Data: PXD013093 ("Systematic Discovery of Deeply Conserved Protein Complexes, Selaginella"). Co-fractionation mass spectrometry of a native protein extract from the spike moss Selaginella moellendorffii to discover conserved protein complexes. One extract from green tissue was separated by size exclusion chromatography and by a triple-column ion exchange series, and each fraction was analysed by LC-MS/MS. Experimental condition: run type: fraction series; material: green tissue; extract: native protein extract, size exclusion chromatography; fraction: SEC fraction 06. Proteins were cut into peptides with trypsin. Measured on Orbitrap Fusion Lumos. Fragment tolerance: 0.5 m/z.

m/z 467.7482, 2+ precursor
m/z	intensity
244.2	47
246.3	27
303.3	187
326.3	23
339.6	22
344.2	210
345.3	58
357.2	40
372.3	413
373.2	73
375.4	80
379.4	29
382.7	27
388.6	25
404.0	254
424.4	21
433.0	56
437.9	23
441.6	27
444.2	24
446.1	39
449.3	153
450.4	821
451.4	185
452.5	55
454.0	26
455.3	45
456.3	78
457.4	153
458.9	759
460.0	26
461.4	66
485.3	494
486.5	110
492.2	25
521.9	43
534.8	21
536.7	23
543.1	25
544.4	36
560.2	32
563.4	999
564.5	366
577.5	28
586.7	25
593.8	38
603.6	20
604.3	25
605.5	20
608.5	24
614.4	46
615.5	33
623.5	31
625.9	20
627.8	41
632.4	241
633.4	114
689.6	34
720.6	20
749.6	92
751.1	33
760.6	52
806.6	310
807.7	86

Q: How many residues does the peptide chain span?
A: Length: 9 residues.

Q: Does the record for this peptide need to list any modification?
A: None to report.

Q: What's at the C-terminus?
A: Arginine, i.e. R.

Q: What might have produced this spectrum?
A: GAGWLFGAR
Assignment confidence: 0.99

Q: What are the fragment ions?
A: 246.3 = y2, 303.3 = y3, 344.2 = a4, 372.3 = b4, 373.2 = b4 13C, 375.4 = y6^2, 404.0 = y7^2, 450.4 = y4, 451.4 = y4 13C, 458.9 = precursor-H2O^2, 485.3 = b5, 486.5 = b5 13C, 563.4 = y5, 564.5 = y5 13C, 614.4 = b6-H2O, 632.4 = b6, 633.4 = b6 13C, 749.6 = y6, 760.6 = b8, 806.6 = y7, 807.7 = y7 13C

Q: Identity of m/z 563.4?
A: m/z 563.4 represents y5, namely the last 5 residues (LFGAR), charge 1+.

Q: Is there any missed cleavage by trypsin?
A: Missed sites: 0.